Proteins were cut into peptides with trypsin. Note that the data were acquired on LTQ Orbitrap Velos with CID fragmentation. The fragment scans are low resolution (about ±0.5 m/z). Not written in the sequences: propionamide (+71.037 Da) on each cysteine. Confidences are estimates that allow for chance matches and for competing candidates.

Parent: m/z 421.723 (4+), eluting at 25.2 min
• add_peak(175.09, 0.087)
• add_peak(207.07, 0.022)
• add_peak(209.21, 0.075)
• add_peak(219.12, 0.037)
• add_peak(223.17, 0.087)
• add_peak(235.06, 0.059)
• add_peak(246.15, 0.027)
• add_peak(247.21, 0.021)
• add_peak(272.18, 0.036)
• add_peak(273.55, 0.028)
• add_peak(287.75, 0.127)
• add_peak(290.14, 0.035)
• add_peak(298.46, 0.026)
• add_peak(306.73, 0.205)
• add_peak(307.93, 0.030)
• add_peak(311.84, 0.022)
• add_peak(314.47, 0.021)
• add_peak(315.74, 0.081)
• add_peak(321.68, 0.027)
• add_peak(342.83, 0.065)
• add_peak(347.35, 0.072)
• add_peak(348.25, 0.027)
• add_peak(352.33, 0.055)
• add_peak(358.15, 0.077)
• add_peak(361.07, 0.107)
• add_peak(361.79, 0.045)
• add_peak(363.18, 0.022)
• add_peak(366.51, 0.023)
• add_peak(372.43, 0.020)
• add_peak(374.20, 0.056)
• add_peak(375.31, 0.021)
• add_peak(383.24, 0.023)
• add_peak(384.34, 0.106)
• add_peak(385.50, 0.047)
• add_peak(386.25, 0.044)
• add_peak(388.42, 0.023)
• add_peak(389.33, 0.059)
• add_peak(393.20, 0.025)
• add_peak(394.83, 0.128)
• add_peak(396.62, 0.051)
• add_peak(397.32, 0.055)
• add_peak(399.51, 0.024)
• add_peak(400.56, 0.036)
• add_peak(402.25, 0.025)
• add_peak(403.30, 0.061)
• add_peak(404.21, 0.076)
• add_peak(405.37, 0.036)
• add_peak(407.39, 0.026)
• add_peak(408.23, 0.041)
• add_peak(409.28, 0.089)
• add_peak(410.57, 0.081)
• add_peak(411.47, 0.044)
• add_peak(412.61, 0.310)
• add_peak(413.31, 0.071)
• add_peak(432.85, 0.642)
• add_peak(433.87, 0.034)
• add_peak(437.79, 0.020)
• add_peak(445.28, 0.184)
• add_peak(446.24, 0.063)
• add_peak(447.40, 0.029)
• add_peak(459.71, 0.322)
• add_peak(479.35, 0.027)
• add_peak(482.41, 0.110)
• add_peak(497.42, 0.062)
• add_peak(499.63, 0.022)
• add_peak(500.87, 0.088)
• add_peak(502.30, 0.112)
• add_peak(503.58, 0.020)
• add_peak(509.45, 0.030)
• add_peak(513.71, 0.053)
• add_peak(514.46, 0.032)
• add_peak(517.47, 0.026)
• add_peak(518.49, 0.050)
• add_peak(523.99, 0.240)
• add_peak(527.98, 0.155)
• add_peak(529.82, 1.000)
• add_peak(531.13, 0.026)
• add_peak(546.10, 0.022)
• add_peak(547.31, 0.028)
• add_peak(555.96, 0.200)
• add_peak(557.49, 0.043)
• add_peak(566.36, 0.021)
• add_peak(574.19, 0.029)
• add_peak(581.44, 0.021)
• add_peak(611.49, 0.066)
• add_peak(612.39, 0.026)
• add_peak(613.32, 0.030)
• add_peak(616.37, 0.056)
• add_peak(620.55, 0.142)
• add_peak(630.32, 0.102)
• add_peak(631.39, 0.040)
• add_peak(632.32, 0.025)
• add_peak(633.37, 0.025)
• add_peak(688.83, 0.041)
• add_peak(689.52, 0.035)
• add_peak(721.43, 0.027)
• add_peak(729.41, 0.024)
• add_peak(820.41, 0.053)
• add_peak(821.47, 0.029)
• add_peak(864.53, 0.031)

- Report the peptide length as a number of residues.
  A total of 14 residues.

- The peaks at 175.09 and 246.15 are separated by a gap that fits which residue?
  The peaks are 71.06 apart, matching alanine (A) with residue mass 71.04.

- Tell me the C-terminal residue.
  R, that is, arginine.

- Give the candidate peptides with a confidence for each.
  PPLHEFVPHQQQAR
Estimated confidence: 99%

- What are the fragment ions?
  175.09 = y1, 223.17 = b4^2, 246.15 = y2, 287.75 = b5^2, 315.74 = y5^2, 361.07 = b6^2, 374.20 = y3, 384.34 = y6^2, 410.57 = b7^2, 432.85 = y7^2, 445.28 = b4, 446.24 = b4 isotope, 459.71 = b8^2 or y11^3, 482.41 = y8^2, 502.30 = y4, 527.98 = b9^2, 529.82 = y13^3, 555.96 = y9^2, 620.55 = y10^2, 630.32 = y5, 631.39 = y5 isotope, 721.43 = b6, 820.41 = b7, 821.47 = b7 isotope, 864.53 = y7

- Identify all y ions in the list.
  y1, y2, y3, y4, y5, y6, y7, y8, y9, y10 and y13.

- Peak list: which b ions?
  b4, b5, b6, b7 and b9.

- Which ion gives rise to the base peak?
  It is y13^3 at m/z 529.82: the last 13 residues (PLHEFVPHQQQAR), charge 3+.